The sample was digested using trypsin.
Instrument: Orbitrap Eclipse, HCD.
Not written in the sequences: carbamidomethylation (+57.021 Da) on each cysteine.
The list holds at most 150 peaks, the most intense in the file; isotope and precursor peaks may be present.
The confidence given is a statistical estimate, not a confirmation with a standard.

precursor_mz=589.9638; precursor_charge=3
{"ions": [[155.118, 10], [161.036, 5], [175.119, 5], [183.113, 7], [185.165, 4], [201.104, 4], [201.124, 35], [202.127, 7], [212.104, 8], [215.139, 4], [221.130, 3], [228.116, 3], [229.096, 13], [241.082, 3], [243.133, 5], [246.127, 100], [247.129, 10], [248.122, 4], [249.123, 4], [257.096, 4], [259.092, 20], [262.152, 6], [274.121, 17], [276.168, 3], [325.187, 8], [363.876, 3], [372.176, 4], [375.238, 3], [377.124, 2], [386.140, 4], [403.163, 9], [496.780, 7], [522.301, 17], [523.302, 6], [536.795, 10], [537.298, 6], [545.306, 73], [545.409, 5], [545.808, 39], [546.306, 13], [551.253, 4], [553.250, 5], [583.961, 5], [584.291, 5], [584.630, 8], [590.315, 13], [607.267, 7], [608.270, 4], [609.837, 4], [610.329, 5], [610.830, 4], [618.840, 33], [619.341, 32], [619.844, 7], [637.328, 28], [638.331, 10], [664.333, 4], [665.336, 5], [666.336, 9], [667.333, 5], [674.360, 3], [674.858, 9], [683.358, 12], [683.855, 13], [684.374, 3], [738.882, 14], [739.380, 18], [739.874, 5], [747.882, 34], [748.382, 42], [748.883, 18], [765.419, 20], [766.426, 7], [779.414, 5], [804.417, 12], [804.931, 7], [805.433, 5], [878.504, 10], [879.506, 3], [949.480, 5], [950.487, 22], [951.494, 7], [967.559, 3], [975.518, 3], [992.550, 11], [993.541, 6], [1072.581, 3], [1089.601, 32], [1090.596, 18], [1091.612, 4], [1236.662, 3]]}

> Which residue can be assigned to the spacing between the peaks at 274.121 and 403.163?
It works out to 129.042, which fits glutamate (E) (residue mass 129.043).

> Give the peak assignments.
175.119 y1 +R | 262.152 y2 +S | 375.238 y3 +I | 522.301 y4 +F | 637.328 y5 +D | 765.419 y6 +K | 878.504 y7 +L | 992.550 y8 +N | 496.780 y8²⁺ | 1089.601 y9 +P | 545.306 y9²⁺ | 1236.662 y10 +F | 618.840 y10²⁺ | 683.358 y11²⁺ +E | 747.882 y12²⁺ +E | 804.417 y13²⁺ +L | 274.121 b2 +CL | 403.163 b3 +E | 975.518 y8-NH3 | 1072.581 y9-NH3 | 536.795 y9-NH3²⁺ | 609.837 y10-H2O²⁺ | 610.329 y10-NH3²⁺ | 674.360 y11-H2O²⁺ | 738.882 y12-H2O²⁺ | 739.380 y12-NH3²⁺ | 246.127 a2 | 583.961 precursor-H2O³⁺ | 183.113 int IS-H2O | 201.124 int IS | 212.104 int PN | 215.139 int LE-CO | 241.082 int EE-H2O | 243.133 int LE | 259.092 int EE | 325.187 int PNL | 372.176 int LEE | 202.127 int IS isotope | 247.129 a2 isotope | 523.302 y4 isotope | 537.298 y9-NH3²⁺ isotope | 545.808 y9²⁺ isotope | 546.306 y9²⁺ 2nd isotope | 584.291 precursor-H2O³⁺ isotope | 584.630 precursor-H2O³⁺ 2nd isotope | 610.830 y10-NH3²⁺ isotope | 619.341 y10²⁺ isotope | 619.844 y10²⁺ 2nd isotope | 638.331 y5 isotope | 683.855 y11²⁺ isotope | 748.382 y12²⁺ isotope | 748.883 y12²⁺ 2nd isotope | 766.426 y6 isotope | 879.506 y7 isotope | 1090.596 y9 isotope

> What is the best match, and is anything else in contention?
CLEEFPNLKDFISR (0.99)

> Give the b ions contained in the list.
b2 and b3.